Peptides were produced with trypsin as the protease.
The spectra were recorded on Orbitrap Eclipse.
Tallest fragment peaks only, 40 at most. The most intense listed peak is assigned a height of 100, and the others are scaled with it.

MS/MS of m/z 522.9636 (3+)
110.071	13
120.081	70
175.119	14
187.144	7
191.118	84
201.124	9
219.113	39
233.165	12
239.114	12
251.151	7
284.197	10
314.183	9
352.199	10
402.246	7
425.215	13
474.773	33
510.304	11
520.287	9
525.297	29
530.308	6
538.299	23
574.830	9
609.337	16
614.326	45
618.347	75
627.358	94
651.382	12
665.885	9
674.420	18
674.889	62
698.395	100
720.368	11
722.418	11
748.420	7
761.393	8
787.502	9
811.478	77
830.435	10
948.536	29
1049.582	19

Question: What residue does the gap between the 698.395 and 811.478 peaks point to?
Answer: Observed 113.083, residue mass 113.084, matched to leucine or isoleucine (L/I).

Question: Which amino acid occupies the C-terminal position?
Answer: R = arginine.

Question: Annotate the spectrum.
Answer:
ion	m/z
y1	175.119
y3	402.246
y4	530.308
y5	627.358
y5(2+)	314.183
y6	698.395
y7	811.478
y8	948.536
y8(2+)	474.773
y9	1049.582
y9(2+)	525.297
y10(2+)	574.830
y11(2+)	618.347
y12(2+)	674.889
y13(2+)	748.420
b2	219.113
y11-H2O(2+)	609.337
y12-H2O(2+)	665.885
a2	191.118
int IS	201.124
int TH	239.114
int HL	251.151
int THL	352.199
int SVTH	425.215
immonium H	110.071
immonium F	120.081

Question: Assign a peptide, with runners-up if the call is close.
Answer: AFISVTHLAPQVQR
Est. probability: 0.99

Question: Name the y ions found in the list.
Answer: y1, y3, y4, y5, y6, y7, y8, y9, y10, y11, y12 and y13.

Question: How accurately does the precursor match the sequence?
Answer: The deviation from the calculated m/z of 522.9632 is +0.7 ppm.